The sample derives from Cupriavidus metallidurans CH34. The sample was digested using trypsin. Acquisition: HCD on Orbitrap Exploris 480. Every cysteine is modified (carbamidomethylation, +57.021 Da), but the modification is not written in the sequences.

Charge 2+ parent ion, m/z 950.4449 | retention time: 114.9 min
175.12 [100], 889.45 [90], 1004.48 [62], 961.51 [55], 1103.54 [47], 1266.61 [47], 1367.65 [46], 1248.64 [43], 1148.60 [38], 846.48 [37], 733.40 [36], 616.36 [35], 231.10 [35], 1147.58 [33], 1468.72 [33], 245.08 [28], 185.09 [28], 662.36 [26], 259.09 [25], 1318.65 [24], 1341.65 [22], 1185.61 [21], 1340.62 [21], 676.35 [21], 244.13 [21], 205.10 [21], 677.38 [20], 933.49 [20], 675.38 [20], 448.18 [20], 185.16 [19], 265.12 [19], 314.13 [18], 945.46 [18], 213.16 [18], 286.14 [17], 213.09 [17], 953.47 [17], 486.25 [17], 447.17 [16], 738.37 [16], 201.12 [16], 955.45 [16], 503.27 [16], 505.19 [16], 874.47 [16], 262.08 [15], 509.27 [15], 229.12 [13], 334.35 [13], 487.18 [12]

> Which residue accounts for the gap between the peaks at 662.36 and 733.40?
With a residue mass of 71.04, alanine (A) matches the gap of 71.04.

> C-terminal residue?
The residue is arginine (R).

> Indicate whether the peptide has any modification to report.
None.

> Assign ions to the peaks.
- y1, 175.12
- y6, 662.36
- y7, 733.40
- y8, 846.48
- y9, 961.51
- y10, 1147.58
- y11, 1248.64
- b2, 259.09
- b4-H2O, 505.19
- a2, 231.10

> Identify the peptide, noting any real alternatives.
EEYTETWDIAGVTMVR, 99%